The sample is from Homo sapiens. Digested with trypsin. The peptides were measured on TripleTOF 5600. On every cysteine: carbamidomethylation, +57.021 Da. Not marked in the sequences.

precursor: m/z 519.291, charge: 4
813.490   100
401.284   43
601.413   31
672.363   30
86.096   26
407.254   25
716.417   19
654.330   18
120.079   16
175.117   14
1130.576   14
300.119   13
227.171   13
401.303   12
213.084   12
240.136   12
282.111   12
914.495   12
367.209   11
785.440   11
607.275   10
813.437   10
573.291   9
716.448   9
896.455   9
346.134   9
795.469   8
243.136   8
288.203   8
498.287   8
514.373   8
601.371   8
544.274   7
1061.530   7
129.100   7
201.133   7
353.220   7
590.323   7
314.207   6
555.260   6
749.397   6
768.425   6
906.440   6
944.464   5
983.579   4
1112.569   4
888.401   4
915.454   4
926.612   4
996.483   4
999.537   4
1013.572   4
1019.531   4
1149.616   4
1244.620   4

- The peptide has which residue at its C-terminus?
  Arginine, R.

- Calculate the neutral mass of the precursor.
  Result 2073.135 Da; calc: (m/z − 1.00728) × 4.

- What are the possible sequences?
  EKLDSVIEFSIPDSLLIR (confident, 99%)

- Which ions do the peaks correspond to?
  - 86.096: immonium L/I
- 120.079: immonium F
- 175.117: y(1)
- 240.136: b(2)-H2O
- 243.136: IE internal
- 282.111: PDS-H2O internal
- 288.203: y(2)
- 300.119: PDS internal
- 314.207: SLL internal
- 353.220: b(3)-H2O
- 401.284: y(3)
- 514.373: y(4)
- 573.291: b(5)
- 601.413: y(5)
- 672.363: b(6)
- 716.417: y(6)
- 768.425: b(7)-NH3
- 785.440: b(7)
- 795.469: y(7)-H2O
- 813.490: y(7)
- 896.455: b(8)-H2O
- 914.495: b(8)
- 1061.530: b(9)
- 1130.576: b(10)-H2O
- 1244.620: b(11)-NH3

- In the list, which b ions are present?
  b5, b6, b7, b8 and b9.